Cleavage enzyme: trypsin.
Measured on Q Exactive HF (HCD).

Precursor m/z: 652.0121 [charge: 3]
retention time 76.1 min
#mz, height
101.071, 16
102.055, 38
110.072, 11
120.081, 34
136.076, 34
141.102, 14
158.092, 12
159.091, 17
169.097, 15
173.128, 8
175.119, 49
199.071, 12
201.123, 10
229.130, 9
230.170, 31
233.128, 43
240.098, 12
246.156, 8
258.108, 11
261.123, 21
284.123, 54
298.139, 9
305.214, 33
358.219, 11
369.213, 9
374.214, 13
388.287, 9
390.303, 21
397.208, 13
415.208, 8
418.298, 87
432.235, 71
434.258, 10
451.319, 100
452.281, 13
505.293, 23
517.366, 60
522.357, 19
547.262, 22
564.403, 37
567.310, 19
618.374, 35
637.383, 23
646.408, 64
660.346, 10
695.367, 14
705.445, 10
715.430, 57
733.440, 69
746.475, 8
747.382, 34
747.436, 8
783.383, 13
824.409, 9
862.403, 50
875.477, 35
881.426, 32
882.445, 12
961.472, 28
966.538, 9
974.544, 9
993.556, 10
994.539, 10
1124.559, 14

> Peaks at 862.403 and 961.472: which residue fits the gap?
Difference 99.069, in line with valine (V) (residue mass 99.068).

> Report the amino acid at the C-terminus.
R, that is, arginine.

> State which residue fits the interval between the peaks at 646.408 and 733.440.
That is a gap of 87.032, so it matches serine (S) (residue mass 87.032).

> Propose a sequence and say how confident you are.
1) [TMTpro]-LVESPYVDSIDWAR: very high, 99%

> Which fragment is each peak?
imm(E) = 102.055, imm(Y) = 136.076, y1-17 = 158.092, imm(W) = 159.091, int(SI-28) = 173.128, y1 = 175.119, int(SI) = 201.123, y2-17 = 229.130, int(PY-28) = 233.128, y2 = 246.156, int(PY) = 261.123, intact tag = 305.214, a1 = 390.303, y3-17 = 415.208, b1 = 418.298, y3 = 432.235, b2 = 517.366, y4 = 547.262, b3 = 646.408, y5 = 660.346, a4 = 705.445, b4-18 = 715.430, b4 = 733.440, y6 = 747.382, y7 = 862.403, y8 = 961.472, b6 = 993.556

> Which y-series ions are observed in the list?
y1, y2, y3, y4, y5, y6, y7 and y8.

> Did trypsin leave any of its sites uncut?
None.